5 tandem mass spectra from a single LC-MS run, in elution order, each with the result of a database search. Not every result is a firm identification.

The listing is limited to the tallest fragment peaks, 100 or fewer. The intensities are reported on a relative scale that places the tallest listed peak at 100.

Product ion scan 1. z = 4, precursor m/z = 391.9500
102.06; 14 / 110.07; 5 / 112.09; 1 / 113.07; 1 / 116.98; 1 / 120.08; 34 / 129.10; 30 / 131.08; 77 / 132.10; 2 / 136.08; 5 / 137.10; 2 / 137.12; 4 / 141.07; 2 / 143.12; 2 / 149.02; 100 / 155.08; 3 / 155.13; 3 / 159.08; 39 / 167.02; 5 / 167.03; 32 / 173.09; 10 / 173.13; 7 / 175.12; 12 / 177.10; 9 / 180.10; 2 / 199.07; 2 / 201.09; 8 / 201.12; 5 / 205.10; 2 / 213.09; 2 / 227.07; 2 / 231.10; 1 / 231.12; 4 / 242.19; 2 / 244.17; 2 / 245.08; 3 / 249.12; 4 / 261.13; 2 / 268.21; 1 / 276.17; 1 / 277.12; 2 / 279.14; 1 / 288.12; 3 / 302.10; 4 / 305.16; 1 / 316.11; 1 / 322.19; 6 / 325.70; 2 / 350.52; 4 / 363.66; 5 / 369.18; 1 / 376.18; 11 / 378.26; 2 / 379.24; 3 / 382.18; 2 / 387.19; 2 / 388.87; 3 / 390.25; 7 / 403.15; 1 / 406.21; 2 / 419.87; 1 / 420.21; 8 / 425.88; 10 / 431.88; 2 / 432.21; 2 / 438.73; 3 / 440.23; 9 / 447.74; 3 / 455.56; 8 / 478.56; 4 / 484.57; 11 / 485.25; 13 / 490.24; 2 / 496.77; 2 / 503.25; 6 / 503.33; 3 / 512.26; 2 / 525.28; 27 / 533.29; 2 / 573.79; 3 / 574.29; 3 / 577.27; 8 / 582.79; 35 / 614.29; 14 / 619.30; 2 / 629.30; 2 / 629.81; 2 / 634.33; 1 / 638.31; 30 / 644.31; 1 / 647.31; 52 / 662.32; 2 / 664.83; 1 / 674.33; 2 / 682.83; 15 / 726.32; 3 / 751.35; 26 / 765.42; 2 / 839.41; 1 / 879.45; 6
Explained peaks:
m/z 131.08: int SA-28
m/z 647.31: y10^2
m/z 159.08: int SA
m/z 582.79: y9^2
m/z 120.08: F immonium
m/z 638.31: y10-18^2
m/z 525.28: y8^2
m/z 751.35: y5
m/z 682.83: y11^2
m/z 102.06: E immonium
m/z 614.29: y4
m/z 485.25: y3
m/z 175.12: y1
m/z 376.18: y5^2
m/z 484.57: y12^3
m/z 173.09: int AE-28
m/z 440.23: y6^2
m/z 455.56: y11^3
m/z 201.09: int AE
m/z 173.13: a2
m/z 879.45: y6
m/z 322.19: y2
m/z 201.12: b2
m/z 136.08: Y immonium
m/z 110.07: H immonium
m/z 350.52: y8^3
m/z 302.10: int EDG
m/z 379.24: int LKH
m/z 574.29: y9-18^2 isotope
m/z 288.12: int SAE
m/z 573.79: y9-18^2
m/z 388.87: y9^3
m/z 245.08: int ED
m/z 227.07: int ED-18
m/z 496.77: y7^2
m/z 432.21: y10^3 isotope
m/z 141.07: int SA-18
m/z 244.17: a3
m/z 242.19: int LK
m/z 431.88: y10^3
m/z 316.11: int AED
m/z 403.15: int SAED
m/z 112.09: R-17 immonium
m/z 305.16: y2-17
Possible peptides:
1. ISAEDGLKHEYFR: secure
Calculated monoisotopic mass: 1563.7682 Da
Mass error: +1.7 ppm

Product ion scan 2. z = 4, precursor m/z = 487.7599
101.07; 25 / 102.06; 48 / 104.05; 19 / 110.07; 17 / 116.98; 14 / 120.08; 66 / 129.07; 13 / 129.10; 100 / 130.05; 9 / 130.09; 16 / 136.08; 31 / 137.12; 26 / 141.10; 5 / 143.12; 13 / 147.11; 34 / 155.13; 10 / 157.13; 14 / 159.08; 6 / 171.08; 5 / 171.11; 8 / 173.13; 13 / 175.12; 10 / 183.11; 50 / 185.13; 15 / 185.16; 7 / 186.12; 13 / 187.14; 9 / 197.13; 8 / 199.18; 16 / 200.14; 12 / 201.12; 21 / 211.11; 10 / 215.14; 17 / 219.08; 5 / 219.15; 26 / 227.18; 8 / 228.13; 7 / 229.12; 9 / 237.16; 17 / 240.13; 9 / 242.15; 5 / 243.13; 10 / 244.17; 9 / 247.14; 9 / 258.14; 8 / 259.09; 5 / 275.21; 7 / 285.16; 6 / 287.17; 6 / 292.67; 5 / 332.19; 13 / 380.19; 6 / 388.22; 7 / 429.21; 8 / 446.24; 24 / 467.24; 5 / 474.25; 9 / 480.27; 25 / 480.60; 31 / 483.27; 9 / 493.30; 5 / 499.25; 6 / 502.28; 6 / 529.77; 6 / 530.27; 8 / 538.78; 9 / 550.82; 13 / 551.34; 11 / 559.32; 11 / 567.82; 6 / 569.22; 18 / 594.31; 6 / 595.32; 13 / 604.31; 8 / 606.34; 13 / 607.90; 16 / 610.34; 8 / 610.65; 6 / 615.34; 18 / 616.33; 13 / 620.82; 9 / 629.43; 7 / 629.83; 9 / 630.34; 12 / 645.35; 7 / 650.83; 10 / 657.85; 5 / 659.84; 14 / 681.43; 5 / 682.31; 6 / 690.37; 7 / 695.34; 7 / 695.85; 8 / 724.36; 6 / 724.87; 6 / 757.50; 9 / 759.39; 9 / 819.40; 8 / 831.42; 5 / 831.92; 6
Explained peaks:
m/z 129.10: y1-18
m/z 102.06: E immonium
m/z 147.11: y1
m/z 101.07: Q immonium
m/z 446.24: y4
m/z 104.05: M immonium
m/z 130.09: y1-17
m/z 659.84: y11^2
m/z 332.19: y3
m/z 595.32: y10^2
m/z 616.33: y16^3
m/z 630.34: b6
m/z 559.32: y5
m/z 650.83: y11-18^2
m/z 538.78: y9^2
m/z 759.39: b7
m/z 474.25: y8^2
m/z 620.82: b11-18^2
m/z 629.83: b11^2
m/z 258.14: y2-17
m/z 819.40: y7
m/z 429.21: y4-17
m/z 695.85: b12^2 isotope
m/z 530.27: y9-17^2
m/z 690.37: y6
m/z 695.34: b12^2
m/z 388.22: b4
m/z 159.08: b2
m/z 529.77: y9-18^2
m/z 831.92: y14^2 isotope
m/z 285.16: int LNG
m/z 287.17: b3
m/z 380.19: b7^2
m/z 724.36: y12^2
m/z 242.15: b5-18^2
m/z 831.42: y14^2
Possible peptides:
1. TGKTIEELEKEMLNGQK: secure
Calculated monoisotopic mass: 1946.9983 Da
Mass error: +6.3 ppm
Species: Homo sapiens

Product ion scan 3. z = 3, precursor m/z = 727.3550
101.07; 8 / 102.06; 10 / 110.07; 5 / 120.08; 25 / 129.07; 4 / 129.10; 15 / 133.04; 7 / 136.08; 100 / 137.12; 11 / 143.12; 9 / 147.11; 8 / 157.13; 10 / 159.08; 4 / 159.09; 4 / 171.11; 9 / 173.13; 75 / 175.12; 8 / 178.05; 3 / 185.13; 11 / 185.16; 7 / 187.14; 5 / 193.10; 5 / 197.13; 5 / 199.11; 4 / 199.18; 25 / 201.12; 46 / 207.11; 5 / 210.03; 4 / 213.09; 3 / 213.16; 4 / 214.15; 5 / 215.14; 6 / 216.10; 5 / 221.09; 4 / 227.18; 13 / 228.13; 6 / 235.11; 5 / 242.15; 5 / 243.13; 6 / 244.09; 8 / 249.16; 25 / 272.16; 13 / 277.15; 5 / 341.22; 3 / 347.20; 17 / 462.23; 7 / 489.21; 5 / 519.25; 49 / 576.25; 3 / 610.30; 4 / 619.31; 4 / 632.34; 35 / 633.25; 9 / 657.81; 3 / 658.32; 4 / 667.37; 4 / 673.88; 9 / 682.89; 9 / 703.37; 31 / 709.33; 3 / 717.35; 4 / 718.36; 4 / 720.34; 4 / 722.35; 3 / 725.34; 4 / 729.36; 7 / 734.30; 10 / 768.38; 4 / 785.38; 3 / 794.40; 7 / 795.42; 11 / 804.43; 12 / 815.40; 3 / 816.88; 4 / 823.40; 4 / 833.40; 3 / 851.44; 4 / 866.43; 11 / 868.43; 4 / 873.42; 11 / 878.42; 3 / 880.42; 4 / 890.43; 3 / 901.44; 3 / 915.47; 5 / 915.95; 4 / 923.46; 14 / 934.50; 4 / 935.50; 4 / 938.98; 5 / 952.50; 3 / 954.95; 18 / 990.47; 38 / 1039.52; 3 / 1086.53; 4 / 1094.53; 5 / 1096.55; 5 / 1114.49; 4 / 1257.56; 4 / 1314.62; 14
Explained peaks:
m/z 136.08: Y immonium
m/z 173.13: a2
m/z 519.25: y5
m/z 201.12: b2
m/z 990.47: y17^2
m/z 632.34: y6
m/z 703.37: y7
m/z 249.16: int YL-28
m/z 954.95: y16^2
m/z 347.20: y3
m/z 923.46: y9
m/z 1314.62: b11
m/z 272.16: b3
m/z 185.13: int LA
m/z 873.42: y15^2
m/z 866.43: y8
m/z 157.13: int LA-28
m/z 102.06: E immonium
m/z 143.12: int LG-28
m/z 171.11: int LG
m/z 244.09: int GDA
m/z 175.12: y1
m/z 133.04: C(cam) immonium
m/z 462.23: y4
m/z 1094.53: b9
m/z 277.15: int YL
m/z 235.11: int AY
m/z 193.10: int YG-28
m/z 242.15: int ALG
m/z 207.11: int AY-28
m/z 1086.53: y10
m/z 816.88: y14^2
m/z 935.50: b8 isotope
m/z 221.09: int YG
m/z 934.50: b8
m/z 657.81: b11^2
Possible peptides:
1. SLAYLRTEC[Carbamidomethyl]YGYALGDATR: secure
Calculated monoisotopic mass: 2179.0368 Da
Mass error: +2.9 ppm
Species: Homo sapiens

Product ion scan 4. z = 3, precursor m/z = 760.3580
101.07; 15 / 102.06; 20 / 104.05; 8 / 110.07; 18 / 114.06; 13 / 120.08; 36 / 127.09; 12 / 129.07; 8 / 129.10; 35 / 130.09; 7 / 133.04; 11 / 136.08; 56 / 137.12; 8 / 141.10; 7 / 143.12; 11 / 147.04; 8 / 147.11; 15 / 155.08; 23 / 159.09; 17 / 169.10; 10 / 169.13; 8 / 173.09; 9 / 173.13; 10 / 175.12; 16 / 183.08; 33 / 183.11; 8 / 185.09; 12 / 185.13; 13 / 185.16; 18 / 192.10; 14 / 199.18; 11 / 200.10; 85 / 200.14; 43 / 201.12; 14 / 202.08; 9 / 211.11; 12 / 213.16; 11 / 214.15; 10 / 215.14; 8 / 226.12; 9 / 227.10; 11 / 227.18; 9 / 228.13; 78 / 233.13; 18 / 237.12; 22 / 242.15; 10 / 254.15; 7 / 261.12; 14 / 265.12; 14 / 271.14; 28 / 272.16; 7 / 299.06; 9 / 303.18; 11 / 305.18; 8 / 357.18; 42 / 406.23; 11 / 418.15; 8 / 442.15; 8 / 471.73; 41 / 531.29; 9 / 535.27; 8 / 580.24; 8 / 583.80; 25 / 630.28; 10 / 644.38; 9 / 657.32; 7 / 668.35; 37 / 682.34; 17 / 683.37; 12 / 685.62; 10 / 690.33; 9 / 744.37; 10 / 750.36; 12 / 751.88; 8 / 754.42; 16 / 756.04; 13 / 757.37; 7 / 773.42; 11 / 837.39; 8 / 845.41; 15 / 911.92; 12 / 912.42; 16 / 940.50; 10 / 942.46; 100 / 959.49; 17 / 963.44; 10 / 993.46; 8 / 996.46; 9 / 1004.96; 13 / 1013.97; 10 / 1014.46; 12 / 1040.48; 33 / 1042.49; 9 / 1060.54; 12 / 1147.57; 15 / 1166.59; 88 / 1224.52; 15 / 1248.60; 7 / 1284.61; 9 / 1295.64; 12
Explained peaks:
m/z 942.46: y8
m/z 200.10: b2
m/z 136.08: Y immonium
m/z 200.14: y2-18
m/z 471.73: y8^2
m/z 120.08: F immonium
m/z 129.10: y1-18
m/z 183.08: b2-17
m/z 1040.48: y17^2
m/z 271.14: b3
m/z 102.06: E immonium
m/z 159.09: W immonium
m/z 682.34: y6
m/z 912.42: y15^2 isotope
m/z 1224.52: b10
m/z 101.07: Q immonium
m/z 147.11: y1
m/z 845.41: y7
m/z 201.12: y2-17
m/z 1004.96: y16^2
m/z 911.92: y15^2
m/z 750.36: y13^2
m/z 406.23: y4
m/z 133.04: C(cam) immonium
m/z 996.46: y16-17^2
m/z 1284.61: y11
m/z 418.15: int AWC[Carbamidomethyl]
m/z 305.18: y3
m/z 535.27: y5
m/z 130.09: y1-17
Possible peptides:
1. AQAWC[Carbamidomethyl]YSKNN[Deamidated]IPYFETSAK: uncertain
2. AQAWC[Carbamidomethyl]YSKN[Deamidated]NIPYFETSAK: uncertain
The site of the modification is ambiguous.
Species: Homo sapiens

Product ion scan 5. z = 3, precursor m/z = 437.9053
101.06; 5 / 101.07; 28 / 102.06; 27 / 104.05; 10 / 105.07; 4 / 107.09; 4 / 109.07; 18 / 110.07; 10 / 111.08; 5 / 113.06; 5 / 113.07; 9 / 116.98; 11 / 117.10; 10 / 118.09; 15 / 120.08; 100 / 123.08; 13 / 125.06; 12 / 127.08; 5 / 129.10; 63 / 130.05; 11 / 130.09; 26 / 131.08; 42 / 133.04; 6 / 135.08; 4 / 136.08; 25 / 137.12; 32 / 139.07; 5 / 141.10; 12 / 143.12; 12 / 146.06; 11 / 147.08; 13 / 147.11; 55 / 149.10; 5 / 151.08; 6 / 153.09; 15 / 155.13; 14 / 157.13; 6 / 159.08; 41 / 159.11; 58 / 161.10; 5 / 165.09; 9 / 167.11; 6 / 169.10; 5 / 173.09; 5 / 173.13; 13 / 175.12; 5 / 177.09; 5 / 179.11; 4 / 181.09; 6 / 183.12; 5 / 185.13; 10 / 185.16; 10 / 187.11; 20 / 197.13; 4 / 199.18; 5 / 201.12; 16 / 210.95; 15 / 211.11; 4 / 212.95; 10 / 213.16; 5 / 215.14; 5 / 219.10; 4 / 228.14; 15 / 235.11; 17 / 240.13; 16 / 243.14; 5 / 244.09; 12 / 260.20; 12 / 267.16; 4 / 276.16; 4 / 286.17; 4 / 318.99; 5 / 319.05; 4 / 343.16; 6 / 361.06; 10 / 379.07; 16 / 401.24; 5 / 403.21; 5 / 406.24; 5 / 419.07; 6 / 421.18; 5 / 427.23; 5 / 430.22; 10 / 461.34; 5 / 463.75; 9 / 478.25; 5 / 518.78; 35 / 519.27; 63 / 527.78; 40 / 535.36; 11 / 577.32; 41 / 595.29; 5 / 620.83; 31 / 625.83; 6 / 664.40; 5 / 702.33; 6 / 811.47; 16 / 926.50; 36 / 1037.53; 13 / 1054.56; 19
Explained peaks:
m/z 120.08: F immonium
m/z 519.27: y8-17^2
m/z 129.10: y1-18
m/z 159.11: int SV-28
m/z 147.11: y1
m/z 131.08: a2
m/z 159.08: b2
m/z 577.32: y9^2
m/z 527.78: y8^2
m/z 926.50: y7
m/z 518.78: y8-18^2
m/z 620.83: y10^2
m/z 101.07: Q immonium
m/z 102.06: E immonium
m/z 130.09: y1-17
m/z 187.11: int SV
m/z 1054.56: y8
m/z 240.13: b3-18
m/z 811.47: y6
m/z 228.14: int VQ
m/z 1037.53: y8-17
m/z 244.09: int QD
m/z 260.20: y2
m/z 535.36: y4
m/z 463.75: y7^2
m/z 343.16: int VQD
m/z 406.24: y6^2
m/z 169.10: int SV-18
m/z 664.40: y5
Possible peptides:
1. ASVQDFEKFLK: secure
Calculated monoisotopic mass: 1310.6871 Da
Mass error: +5.3 ppm
Species: Homo sapiens

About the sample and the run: Source organism: Homo sapiens. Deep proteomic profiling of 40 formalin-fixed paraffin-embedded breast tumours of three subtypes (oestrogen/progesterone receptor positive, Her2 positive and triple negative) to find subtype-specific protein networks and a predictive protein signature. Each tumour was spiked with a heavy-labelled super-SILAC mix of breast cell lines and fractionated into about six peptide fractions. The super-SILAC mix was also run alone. Sample details: material: breast tumour tissue (FFPE) spiked with super-SILAC mix. Enzyme used for proteolysis: trypsin. MS/MS fragmentation: HCD.